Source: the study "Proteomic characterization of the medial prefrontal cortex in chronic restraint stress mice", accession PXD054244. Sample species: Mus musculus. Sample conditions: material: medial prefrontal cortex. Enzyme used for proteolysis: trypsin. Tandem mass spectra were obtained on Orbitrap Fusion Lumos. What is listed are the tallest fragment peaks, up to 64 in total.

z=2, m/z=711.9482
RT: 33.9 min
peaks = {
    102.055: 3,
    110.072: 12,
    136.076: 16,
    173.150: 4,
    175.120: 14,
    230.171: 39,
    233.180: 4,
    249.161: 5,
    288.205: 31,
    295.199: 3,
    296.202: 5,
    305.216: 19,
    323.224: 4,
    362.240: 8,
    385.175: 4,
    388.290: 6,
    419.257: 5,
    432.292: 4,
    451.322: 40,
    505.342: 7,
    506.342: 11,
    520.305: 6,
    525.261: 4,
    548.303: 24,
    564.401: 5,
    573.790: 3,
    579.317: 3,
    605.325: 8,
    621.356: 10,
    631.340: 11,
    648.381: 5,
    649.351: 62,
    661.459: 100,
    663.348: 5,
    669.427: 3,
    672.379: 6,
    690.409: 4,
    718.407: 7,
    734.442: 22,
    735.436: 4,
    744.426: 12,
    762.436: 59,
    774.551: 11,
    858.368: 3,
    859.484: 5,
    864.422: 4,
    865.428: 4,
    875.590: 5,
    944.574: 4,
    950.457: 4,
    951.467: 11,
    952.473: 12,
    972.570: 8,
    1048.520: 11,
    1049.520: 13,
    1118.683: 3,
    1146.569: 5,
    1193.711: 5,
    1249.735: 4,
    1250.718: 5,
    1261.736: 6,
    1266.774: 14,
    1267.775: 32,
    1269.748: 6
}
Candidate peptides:
* [+304.2071]-GGETLPLK[+304.2071], secure, 99%
Mods: a TMTpro tag on the N-terminus and a TMTpro tag on K8
Formula: C52[13C]14H113N11[15N]4O18
Calculated monoisotopic mass: 1421.8739 Da
Intensity explained: 54%
Cleavages seen: 7 of 7
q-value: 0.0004
From protein: Nuclear receptor coactivator 7 (Ncoa7, Q6DFV7)
Residues: 583-590
Protein's organism: Mus musculus
Order taken from the database: none
Identified fragments: E immonium = 102.055 | intact tag = 305.216 | b1+ = 362.240 | b2+ = 419.257 | y1+ = 451.322 | a3+ = 520.305 | b3+ = 548.303 | y2+ = 564.401 | a4+ = 621.356 | b4-H2O+ = 631.340 | b4+ = 649.351 | y3+ = 661.459 | a5+ = 734.442 | b5-H2O+ = 744.426 | b5+ = 762.436 | y4+ = 774.551 | b6+ = 859.484 | y5+ = 875.590 | a7+ = 944.574 | b7+ = 972.570